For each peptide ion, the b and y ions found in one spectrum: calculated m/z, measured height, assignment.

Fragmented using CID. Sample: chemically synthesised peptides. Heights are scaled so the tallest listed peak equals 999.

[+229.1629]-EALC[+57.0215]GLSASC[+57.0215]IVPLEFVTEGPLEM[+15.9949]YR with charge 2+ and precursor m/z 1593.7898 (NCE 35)
485.218:10 <y3>
543.334:60 <b3>
703.365:70 <b4>
760.386:140 <b5>
800.390:30 <y13++>
824.397:30 <y6>
873.470:240 <b6>
881.419:160 <y7>
960.502:140 <b7>
1010.461:40 <y8>
1031.539:120 <b8>
1111.509:70 <y9>
1118.571:120 <b9>
1157.558:20 <y20++>
1210.577:50 <y10>
1214.100:20 <y21++>
1242.611:10 <y22++>
1278.602:160 <b10>
1322.626:10 <y23++>
1357.646:100 <y11>
1379.168:10 <y24++>
1391.686:360 <b11>
1486.688:60 <y12>
1490.754:999 <b12>
1696.825:619 <y14>
1700.891:70 <b14>
1795.894:100 <y15>
1829.934:110 <b15>
1908.978:20 <y16>
1977.002:30 <b16>

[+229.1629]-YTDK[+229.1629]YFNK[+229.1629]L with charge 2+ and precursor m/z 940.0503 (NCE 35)
393.234:60 <b1>
489.360:90 <y2>
494.281:40 <b2>
565.318:10 <b5++>
603.403:90 <y3>
609.308:460 <b3>
635.900:999 <y6++>
638.853:10 <b6++>
693.413:40 <y7++>
695.874:50 <b7++>
743.937:150 <y8++>
750.471:120 <y4>
874.503:569 <b8++>
913.534:140 <y5>
966.566:70 <b4>
1129.629:90 <b5>
1270.792:519 <y6>
1276.698:70 <b6>
1385.819:50 <y7>
1390.741:80 <b7>
1486.867:100 <y8>

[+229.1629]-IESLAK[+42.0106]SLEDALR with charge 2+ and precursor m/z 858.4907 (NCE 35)
343.254:290 <b1>
359.240:929 <y3>
457.281:90 <b6++>
472.297:529 <b2>
474.267:350 <y4>
500.797:20 <b7++>
559.329:400 <b3>
603.310:120 <y5>
621.861:10 <b9++>
672.413:460 <b4>
714.893:50 <b11++>
716.394:130 <y6>
743.450:599 <b5>
771.435:30 <b12++>
803.426:599 <y7>
913.556:729 <b6>
973.531:430 <y8>
1000.588:340 <b7>
1044.568:629 <y9>
1113.672:90 <b8>
1157.652:240 <y10>
1242.714:340 <b9>
1244.684:769 <y11>
1357.741:999 <b10>
1373.727:569 <y12>
1428.778:180 <b11>
1541.862:160 <b12>

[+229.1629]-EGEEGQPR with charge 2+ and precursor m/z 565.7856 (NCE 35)
175.119:50 <y1>
229.130:10 <y4++>
272.172:120 <y2>
358.172:20 <y6++>
359.213:200 <b1>
400.230:20 <y3>
416.234:80 <b2>
457.252:719 <y4>
545.277:699 <b3>
586.294:390 <y5>
674.319:699 <b4>
715.337:30 <y6>
731.341:150 <b5>
772.358:370 <y7>
859.399:999 <b6>
956.452:110 <b7>

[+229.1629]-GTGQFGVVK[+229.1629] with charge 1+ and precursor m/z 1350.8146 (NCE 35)
376.276:20 <y1>
445.261:20 <b3>
475.344:130 <y2>
573.319:180 <b4>
574.413:50 <y3>
631.434:180 <y4>
720.388:200 <b5>
777.409:470 <b6>
778.502:210 <y5>
876.478:949 <b7>
906.561:40 <y6>
963.582:170 <y7>
975.546:999 <b8>
1064.630:150 <y8>

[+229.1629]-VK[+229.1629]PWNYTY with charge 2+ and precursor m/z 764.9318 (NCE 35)
283.129:25 <y2>
329.239:139 <b1>
485.318:202 <b4++>
542.339:759 <b5++>
560.235:13 <y4>
623.871:948 <b6++>
674.395:999 <b7++>
686.497:645 <b2>
843.367:202 <y6>
969.629:76 <b4>
1083.672:126 <b5>
1200.625:164 <y7>
1246.735:51 <b6>

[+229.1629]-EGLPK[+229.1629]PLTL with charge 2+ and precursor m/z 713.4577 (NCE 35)
359.213:180 <b1>
416.234:310 <b2>
443.286:50 <y4>
492.318:739 <b5++>
529.318:709 <b3>
540.845:50 <b6++>
597.387:759 <b7++>
626.371:360 <b4>
647.910:370 <b8++>
800.544:50 <y5>
897.597:999 <y6>
983.629:170 <b5>
1010.681:50 <y7>
1067.703:230 <y8>

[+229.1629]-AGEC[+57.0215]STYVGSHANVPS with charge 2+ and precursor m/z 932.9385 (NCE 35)
566.275:20 <y11++>
689.817:40 <b11++>
725.335:80 <b12++>
768.363:30 <y8>
782.838:360 <y15++>
831.891:999 <b14++>
835.382:10 <b6>
867.432:10 <y9>
880.417:20 <b15++>
998.445:10 <b7>
1097.513:50 <b8>
1154.535:10 <b9>
1241.567:20 <b10>
1378.606:10 <y13>

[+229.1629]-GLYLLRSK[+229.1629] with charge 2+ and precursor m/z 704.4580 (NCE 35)
287.192:265 <b1>
366.750:41 <y4++>
376.276:591 <y1>
400.276:591 <b2>
423.292:41 <y5++>
463.308:836 <y2>
473.308:347 <b6++>
504.824:102 <y6++>
516.824:102 <b7++>
561.366:143 <y7++>
563.339:693 <b3>
619.409:387 <y3>
676.423:999 <b4>
732.493:326 <y4>
789.507:489 <b5>
845.577:469 <y5>
945.608:428 <b6>
1008.640:693 <y6>
1032.640:265 <b7>
1121.724:224 <y7>

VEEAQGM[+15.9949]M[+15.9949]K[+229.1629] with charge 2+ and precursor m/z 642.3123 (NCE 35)
229.118:122 <b2>
358.161:102 <b3>
364.188:41 <y4++>
376.276:265 <y1>
428.217:204 <y5++>
429.198:265 <b4>
463.735:428 <y6++>
523.311:347 <y2>
528.257:387 <y7++>
557.257:367 <b5>
592.778:61 <y8++>
614.278:102 <b6>
670.347:163 <y3>
727.368:999 <y4>
761.313:82 <b7>
855.427:204 <y5>
908.349:61 <b8>
926.464:143 <y6>
1055.506:41 <y7>

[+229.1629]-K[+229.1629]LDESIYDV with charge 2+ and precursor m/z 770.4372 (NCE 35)
472.794:60 <b4++>
516.310:80 <b5++>
572.853:170 <b6++>
587.428:20 <b1>
654.384:310 <b7++>
711.898:999 <b8++>
725.335:10 <y6>
815.539:40 <b3>
944.582:10 <b4>
1031.614:20 <b5>
1144.698:30 <b6>

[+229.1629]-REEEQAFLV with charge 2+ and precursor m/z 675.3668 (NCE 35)
231.170:20 <y2>
386.271:10 <b1>
387.203:30 <b4++>
451.232:90 <b5++>
486.751:190 <b6++>
515.314:20 <b2>
560.285:999 <b7++>
616.827:629 <b8++>
644.357:90 <b3>
773.399:40 <b4>
901.458:30 <b5>
972.495:80 <b6>
1119.563:130 <b7>
1232.647:10 <b8>

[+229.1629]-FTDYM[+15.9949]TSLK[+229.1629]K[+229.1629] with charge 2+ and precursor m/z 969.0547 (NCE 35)
376.276:180 <y1>
377.239:100 <b1>
478.286:70 <b2>
517.852:30 <y5++>
591.370:10 <y6++>
593.313:999 <b3>
672.902:380 <y7++>
730.415:20 <y8++>
733.534:180 <y2>
756.377:130 <b4>
781.420:210 <b9++>
846.618:110 <y3>
903.412:120 <b5>
933.650:160 <y4>
1004.460:50 <b6>
1034.697:170 <y5>
1091.492:60 <b7>
1181.733:50 <y6>
1204.576:50 <b8>
1344.796:450 <y7>
1459.823:40 <y8>
1560.871:90 <y9>
1561.834:100 <b9>